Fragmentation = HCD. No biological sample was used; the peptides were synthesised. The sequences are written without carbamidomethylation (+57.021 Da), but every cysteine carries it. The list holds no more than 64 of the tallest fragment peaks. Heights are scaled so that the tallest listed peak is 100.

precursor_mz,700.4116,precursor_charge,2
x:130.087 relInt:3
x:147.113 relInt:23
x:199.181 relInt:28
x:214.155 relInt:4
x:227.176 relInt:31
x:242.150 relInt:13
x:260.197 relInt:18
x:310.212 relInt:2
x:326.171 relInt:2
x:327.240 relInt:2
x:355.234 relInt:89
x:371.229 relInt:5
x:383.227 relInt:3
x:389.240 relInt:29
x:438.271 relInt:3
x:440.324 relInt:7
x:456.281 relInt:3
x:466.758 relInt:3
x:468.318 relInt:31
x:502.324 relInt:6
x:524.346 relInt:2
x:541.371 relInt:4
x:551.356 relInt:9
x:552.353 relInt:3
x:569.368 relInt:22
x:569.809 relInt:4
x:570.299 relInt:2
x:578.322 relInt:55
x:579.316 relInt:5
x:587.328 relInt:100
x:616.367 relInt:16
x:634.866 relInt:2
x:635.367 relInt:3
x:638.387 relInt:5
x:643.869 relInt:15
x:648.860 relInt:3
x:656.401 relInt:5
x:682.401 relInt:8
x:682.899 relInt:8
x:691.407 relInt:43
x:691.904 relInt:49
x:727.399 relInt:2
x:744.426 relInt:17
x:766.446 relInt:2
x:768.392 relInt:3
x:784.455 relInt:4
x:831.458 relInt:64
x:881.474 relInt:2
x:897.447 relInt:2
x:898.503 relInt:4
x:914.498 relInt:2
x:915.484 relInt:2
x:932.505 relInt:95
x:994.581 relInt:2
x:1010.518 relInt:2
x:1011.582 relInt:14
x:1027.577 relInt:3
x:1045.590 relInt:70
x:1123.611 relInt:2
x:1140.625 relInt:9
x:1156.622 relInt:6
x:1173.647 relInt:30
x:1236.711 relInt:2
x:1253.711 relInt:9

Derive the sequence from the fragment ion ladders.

For precursor m/z 700.4116 and charge 2+: neutral mass 1398.809 Da.

y-ion series, C-terminus onward, starting at 19.018 (water plus a proton):
y1 147.113: +128.095 = K
y2 260.197: +113.084 = L/I
y3 389.240: +129.043 = E
y4 502.324: +113.084 = L/I
y5 616.367: +114.043 = N
y6 744.426: +128.059 = Q
y7 831.458: +87.032 = S
y8 932.505: +101.047 = T
y9 1045.590: +113.085 = L/I
y10 1173.647: +128.057 = Q
MH+ exceeds the last y ion by 226.17, corresponding to tentatively L/I + L/I

Reading the b ions from the N-terminus, with a proton (1.007) as the start:
b2 227.176: +226.169 = tentatively L/I + L/I
b3 355.234: +128.058 = Q
b4 468.318: +113.084 = L/I
b5 569.368: +101.050 = T
b6 656.401: +87.033 = S
b7 784.455: +128.054 = Q
b8 898.503: +114.048 = N
b9 1011.582: +113.079 = L/I
b10 1140.625: +129.043 = E
b11 1253.711: +113.086 = L/I
Interval from the last b ion to the full peptide (MH+ less H2O): 128.09 = K

Sequence with mass gaps: [226.169 Da]QLTSQNLELK. Read L as L or I.

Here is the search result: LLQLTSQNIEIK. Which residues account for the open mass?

LL accounts for the 226.169 gap (calc. 226.168).
The peptide's calculated mass is 1398.808 Da.

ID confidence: secure
Fragment ions:
mz,ion
147.113,y(1) +K
260.197,y(2) +I
389.240,y(3) +E
502.324,y(4) +I
616.367,y(5) +N
744.426,y(6) +Q
831.458,y(7) +S
932.505,y(8) +T
466.758,y(8)(2+)
1045.590,y(9) +L
1173.647,y(10) +Q
587.328,y(10)(2+)
643.869,y(11)(2+) +L
227.176,b(2) +LL
355.234,b(3) +Q
468.318,b(4) +L
569.368,b(5) +T
656.401,b(6) +S
784.455,b(7) +Q
898.503,b(8) +N
1011.582,b(9) +I
1140.625,b(10) +E
1253.711,b(11) +I
130.087,y(1)-17
371.229,y(3)-18
727.399,y(6)-17
914.498,y(8)-18
915.484,y(8)-17
1027.577,y(9)-18
1156.622,y(10)-17
578.322,y(10)-18(2+)
634.866,y(11)-18(2+)
551.356,b(5)-18
638.387,b(6)-18
766.446,b(7)-18
881.474,b(8)-17
199.181,a(2)
327.240,a(3)
440.324,a(4)
541.371,a(5)
691.407,precursor-18(2+)
691.904,precursor-17(2+)
214.155,internal-LQ-28
242.150,internal-LQ
456.281,internal-LQLT